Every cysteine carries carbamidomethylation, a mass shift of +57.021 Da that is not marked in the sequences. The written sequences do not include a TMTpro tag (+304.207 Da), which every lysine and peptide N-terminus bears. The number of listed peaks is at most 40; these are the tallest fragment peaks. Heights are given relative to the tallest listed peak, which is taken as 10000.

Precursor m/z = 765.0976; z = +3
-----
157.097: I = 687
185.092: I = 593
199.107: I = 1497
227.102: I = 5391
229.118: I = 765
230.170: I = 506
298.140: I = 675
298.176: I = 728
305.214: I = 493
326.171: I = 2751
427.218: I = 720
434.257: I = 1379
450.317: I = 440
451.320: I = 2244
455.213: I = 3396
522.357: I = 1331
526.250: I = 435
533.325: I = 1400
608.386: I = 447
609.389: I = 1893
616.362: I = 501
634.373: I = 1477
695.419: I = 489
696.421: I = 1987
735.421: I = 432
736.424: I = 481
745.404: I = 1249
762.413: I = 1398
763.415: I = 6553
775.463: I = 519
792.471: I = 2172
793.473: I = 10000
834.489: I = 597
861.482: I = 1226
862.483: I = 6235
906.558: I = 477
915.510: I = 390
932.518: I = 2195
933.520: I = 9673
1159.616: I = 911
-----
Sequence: EVTEVAPEVEIPSSAK, probability 99%
Modified residues: only the fixed ones
Molecular formula: C89[13C]14H171N19[15N]4O34
Mass error: -0.0 ppm
Matched intensity: 87%
Bond coverage: 13 of 15
Protein match: Microtubule-associated protein (Map2, A0A8I6GHK9)
Position in protein: 296-311
Taxon: Rattus norvegicus
Neutral mass: 2292.271 Da
Residues whose order the peaks leave open: P7-E8, V9-E10
Fragment matches: 793.47 = y5; 933.52 = b6; 763.42 = b4; 862.48 = b5; 227.10 = internal PE; 455.21 = internal PEVE; 326.17 = internal PEV; 451.32 = y1; 696.42 = y4; 609.39 = y3; 199.11 = internal PE-CO; 634.37 = b3; 533.33 = b2; 434.26 = b1; 522.36 = y2; 745.40 = b4-H2O; 1159.62 = b8; 229.12 = internal EV; 298.18 = internal IPS; 427.22 = internal EIPS; 157.10 = internal PS-CO; 298.14 = internal APE; 834.49 = a5; 185.09 = internal PS; 775.46 = y5-H2O; 616.36 = b3-H2O; 305.21 = tag ion; 906.56 = y6; 735.42 = a4; 915.51 = b6-H2O

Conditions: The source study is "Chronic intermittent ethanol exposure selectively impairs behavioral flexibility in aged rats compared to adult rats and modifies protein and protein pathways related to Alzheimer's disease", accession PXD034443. The sample is from Rattus norvegicus. Experimental condition: material: hippocampus; time: aged (70 weeks old at start); tmt mix: ethanol gavage and water gavage rats; fraction: 15. Digested with trypsin. Spectra were acquired on Q Exactive HF.